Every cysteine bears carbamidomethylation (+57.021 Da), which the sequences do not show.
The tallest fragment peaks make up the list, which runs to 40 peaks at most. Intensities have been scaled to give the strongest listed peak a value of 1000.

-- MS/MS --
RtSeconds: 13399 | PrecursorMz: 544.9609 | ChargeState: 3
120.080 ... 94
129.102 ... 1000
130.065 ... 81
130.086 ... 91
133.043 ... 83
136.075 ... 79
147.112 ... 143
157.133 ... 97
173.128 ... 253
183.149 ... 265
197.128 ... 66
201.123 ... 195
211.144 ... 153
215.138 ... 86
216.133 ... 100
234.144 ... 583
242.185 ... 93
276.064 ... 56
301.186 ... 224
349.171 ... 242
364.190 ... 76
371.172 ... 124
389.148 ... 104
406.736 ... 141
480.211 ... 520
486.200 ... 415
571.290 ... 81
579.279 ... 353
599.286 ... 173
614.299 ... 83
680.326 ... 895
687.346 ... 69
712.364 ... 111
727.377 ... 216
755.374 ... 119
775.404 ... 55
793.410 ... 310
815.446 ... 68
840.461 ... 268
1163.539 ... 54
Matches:
1) IKPLCDLLTVMDSK | confident
Modifications: only the fixed ones
Calculated mass: 1631.8627 Da
Share of listed intensity explained: 87%
Observed mass: 1631.861 Da
Stretches of unproven order: I1-K2, P3-D6
What each peak is: y1 147.112, y2 234.144, y3 349.171, y4 480.211, y5 579.279, y6 680.326, y7 793.410, b2 242.185, b6 727.377, b6²⁺ 364.190, b7 840.461, y1-H2O 129.102, y1-NH3 130.086, y2-H2O 216.133, y7-H2O 775.404, y10-H2O 1163.539, y12-H2O²⁺ 687.346, TV-CO internal 173.128, PL-CO internal 183.149, LT-H2O internal 197.128, TV internal 201.123, PL internal 211.144, LT internal 215.138, CD internal 276.064, PLC internal 371.172, LCD internal 389.148, PLCD internal 486.200, PLCDL internal 599.286, PLCDLL internal 712.364, Imm-C(cam) 133.043

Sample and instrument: Organism: Homo sapiens. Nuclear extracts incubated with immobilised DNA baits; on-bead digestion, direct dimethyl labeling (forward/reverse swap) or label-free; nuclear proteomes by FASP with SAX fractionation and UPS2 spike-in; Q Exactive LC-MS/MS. Conditions of this sample: strain: K562; treatment: none (nuclear proteome); extract: nuclear extract, FASP digest; method: label-free, SAX fractionation; fraction: SAX pH 8. Fragmentation by HCD.